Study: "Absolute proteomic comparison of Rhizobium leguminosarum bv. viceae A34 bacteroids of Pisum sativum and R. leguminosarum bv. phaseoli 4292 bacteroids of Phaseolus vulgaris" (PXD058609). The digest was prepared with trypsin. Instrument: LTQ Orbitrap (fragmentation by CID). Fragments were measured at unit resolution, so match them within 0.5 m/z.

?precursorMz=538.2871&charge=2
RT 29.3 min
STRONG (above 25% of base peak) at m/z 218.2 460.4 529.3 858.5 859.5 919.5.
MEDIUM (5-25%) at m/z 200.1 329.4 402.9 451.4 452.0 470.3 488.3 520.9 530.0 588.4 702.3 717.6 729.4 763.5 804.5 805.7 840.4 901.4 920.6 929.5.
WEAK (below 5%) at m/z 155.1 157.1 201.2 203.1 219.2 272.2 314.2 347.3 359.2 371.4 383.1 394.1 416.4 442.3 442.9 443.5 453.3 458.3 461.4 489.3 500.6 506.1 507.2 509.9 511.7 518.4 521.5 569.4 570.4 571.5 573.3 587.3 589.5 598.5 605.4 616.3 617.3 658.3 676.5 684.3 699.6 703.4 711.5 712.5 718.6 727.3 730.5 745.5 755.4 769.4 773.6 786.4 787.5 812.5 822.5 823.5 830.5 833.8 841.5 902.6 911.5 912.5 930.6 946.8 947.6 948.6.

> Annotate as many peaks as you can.
218.2 [y2]; 347.3 [y3]; 588.4 [y5]; 717.6 [y6]; 804.5 [y7]; 402.9 [y7++]; 919.5 [y8]; 509.9 [y9++]; 157.1 [b2]; 272.2 [b3]; 488.3 [b5]; 616.3 [b6]; 729.4 [b7]; 858.5 [b8]; 929.5 [b9]; 200.1 [y2-H2O]; 442.3 [y4-H2O]; 570.4 [y5-H2O]; 786.4 [y7-H2O]; 451.4 [y8-H2O++]; 470.3 [b5-H2O]; 840.4 [b8-H2O]; 911.5 [b9-H2O]; 460.4 [y4 or y8++]; 529.3 [parent-H2O++]; 489.3 [b5 M+1]; 571.5 [y5-H2O M+1]; 589.5 [y5 M+1]; 617.3 [b6 M+1]; 718.6 [y6 M+1]; 730.5 [b7 M+1]; 805.7 [y7 M+1]; 859.5 [b8 M+1]; 920.6 [y8 M+1]; 930.6 [b9 M+1]

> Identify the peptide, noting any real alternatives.
#1 GVDSEKIEAK (0.99)